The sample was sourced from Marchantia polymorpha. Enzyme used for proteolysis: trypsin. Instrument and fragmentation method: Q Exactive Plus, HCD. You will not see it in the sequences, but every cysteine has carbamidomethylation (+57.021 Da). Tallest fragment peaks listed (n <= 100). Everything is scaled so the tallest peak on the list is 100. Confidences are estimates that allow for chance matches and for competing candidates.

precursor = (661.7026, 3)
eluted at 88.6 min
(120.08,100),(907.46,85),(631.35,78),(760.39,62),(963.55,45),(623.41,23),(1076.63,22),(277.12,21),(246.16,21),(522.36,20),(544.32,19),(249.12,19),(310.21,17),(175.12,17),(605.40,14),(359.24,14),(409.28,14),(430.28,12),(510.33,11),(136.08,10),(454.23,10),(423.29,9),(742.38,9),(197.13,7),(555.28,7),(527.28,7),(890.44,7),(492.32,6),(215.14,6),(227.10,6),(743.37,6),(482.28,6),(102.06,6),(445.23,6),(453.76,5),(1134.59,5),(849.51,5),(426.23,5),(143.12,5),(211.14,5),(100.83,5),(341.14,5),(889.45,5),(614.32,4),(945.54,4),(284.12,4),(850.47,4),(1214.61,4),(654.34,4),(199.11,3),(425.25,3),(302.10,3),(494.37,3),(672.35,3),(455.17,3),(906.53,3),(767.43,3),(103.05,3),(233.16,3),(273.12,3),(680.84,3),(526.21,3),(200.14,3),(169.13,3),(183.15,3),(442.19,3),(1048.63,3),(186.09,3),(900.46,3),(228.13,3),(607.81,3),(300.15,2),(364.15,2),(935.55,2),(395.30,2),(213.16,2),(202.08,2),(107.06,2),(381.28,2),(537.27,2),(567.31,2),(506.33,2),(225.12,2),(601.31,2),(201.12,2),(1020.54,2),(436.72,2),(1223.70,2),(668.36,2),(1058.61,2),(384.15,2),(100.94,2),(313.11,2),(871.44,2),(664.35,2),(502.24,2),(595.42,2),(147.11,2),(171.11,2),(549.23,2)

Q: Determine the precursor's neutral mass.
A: 1982.086 Da, found by subtracting 1.00728 from the m/z and multiplying the difference by 3.

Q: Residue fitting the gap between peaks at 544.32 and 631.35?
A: That is a gap of 87.03, so it matches serine (S) (residue mass 87.03).

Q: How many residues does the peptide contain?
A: It has 19 residues.

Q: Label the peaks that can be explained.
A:
175.12 y1 +R
246.16 y2 +A
359.24 y3 +I
430.28 y4 +A
544.32 y5 +N
631.35 y6 +S
760.39 y7 +E
907.46 y8 +F
1020.54 y9 +I
1134.59 y11 +GG
680.84 y13++ +PE
211.14 b2 +IP
310.21 b3 +V
423.29 b4 +L
522.36 b5 +V
623.41 b6 +T
849.51 b8 +PE
906.53 b9 +G
963.55 b10 +G
1076.63 b11 +I
1223.70 b12 +F
614.32 y6-NH3
742.38 y7-H2O
743.37 y7-NH3
889.45 y8-H2O
890.44 y8-NH3
445.23 y8-H2O++
605.40 b6-H2O
945.54 b10-H2O
1058.61 b11-H2O
183.15 a2
395.30 a4
494.37 a5
595.42 a6
935.55 a10
1048.63 a11
143.12 internal-GI-CO
169.13 internal-PV-CO
171.11 internal-GI
197.13 internal-PV
199.11 internal-TP
201.12 internal-VT
202.08 internal-SN
213.16 internal-VL
227.10 internal-PE
228.13 internal-GGI
249.12 internal-FE-CO
273.12 internal-SNA
277.12 internal-FE
284.12 internal-PEG
341.14 internal-PEGG
364.15 internal-FES
409.28 internal-PVLV
454.23 internal-PEGGI
510.33 internal-PVLVT
102.06 imm E
120.08 imm F

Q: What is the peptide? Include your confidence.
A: IPVLVTPEGGIFESNAIAR
Estimated confidence: very strong
Other candidates: nothing close